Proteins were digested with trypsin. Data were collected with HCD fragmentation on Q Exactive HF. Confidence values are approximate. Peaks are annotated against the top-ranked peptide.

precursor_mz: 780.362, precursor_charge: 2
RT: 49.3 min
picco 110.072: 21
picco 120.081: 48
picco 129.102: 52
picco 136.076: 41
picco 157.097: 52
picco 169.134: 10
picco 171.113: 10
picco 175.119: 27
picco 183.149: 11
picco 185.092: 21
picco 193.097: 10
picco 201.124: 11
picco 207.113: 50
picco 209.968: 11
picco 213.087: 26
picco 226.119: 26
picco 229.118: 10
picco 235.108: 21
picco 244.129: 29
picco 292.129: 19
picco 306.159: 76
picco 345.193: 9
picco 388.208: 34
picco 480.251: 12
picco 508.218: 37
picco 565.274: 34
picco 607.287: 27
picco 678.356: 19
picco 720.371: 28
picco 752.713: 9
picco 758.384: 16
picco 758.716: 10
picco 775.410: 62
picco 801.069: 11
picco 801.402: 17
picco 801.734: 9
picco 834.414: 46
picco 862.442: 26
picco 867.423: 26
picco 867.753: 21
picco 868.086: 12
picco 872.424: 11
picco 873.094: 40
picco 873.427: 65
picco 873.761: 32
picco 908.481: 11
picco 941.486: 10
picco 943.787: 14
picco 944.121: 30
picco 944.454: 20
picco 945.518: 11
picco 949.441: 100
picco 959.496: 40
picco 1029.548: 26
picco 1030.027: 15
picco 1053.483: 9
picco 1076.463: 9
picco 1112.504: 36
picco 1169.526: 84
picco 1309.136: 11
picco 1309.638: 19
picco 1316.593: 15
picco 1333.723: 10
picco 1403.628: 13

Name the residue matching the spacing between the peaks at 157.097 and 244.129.
Subtraction gives 87.032, which matches the residue mass of serine (S) (87.032).

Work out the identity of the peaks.
ion	m/z
y(1) +R	175.119
y(2) +M	306.159
y(4) +SD	508.218
y(5) +V	607.287
y(6) +L	720.371
y(7) +N	834.414
y(8) +N(+0.98)	949.441
y(9) +Y	1112.504
y(10) +G	1169.526
y(11) +F	1316.593
y(12) +S	1403.628
b(2) +GV	157.097
b(3) +S	244.129
b(3)-18	226.119
a(2)	129.102
internal SF-28	207.113
internal SF	235.108
internal SFG	292.129
imm. F	120.081
imm. Y	136.076

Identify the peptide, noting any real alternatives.
GVSFGYN(+0.98)NLVSDMR
Confidence: high, 98%

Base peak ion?
mz=949.441; ion=y(8); description=the last 8 residues (NNLVSDMR), charge 1+

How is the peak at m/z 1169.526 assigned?
m/z 1169.526 is labelled y(10), which refers to the last 10 residues (GYNNLVSDMR), charge 1+.

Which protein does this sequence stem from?
2-dehydro-3-deoxyphosphooctonate aldolase (kdsA, Q0KCE4), residues 170 to 183.